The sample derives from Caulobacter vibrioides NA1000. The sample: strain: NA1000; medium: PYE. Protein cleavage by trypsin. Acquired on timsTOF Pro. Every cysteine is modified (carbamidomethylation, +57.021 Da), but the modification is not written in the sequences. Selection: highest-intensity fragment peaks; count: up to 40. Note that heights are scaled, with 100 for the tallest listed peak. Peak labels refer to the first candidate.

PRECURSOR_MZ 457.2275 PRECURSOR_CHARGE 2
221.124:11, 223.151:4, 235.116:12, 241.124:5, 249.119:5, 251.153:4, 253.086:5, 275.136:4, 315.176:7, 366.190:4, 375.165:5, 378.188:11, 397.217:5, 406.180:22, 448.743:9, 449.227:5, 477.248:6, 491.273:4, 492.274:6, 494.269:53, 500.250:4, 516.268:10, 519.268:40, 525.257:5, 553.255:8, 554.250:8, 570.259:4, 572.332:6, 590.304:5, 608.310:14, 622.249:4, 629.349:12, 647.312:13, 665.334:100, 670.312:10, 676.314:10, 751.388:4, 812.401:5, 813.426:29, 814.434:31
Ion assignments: {"y6": 665.334, "y4": 494.269, "GNPH internal": 406.180, "y5": 608.310, "a2": 221.124, "y4-17": 477.248, "y7": 812.401, "b2": 249.119, "y3": 397.217}
Best hit: TFGNPHIQ (prob. 99%)
PTMs: none; Formula: C41H60N12O12; Precursor error: -5.4 ppm; Bond coverage: 5 of 7; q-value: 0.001; Observed mass: 912.440 Da; Order not fixed by the main ion series: H6-Q8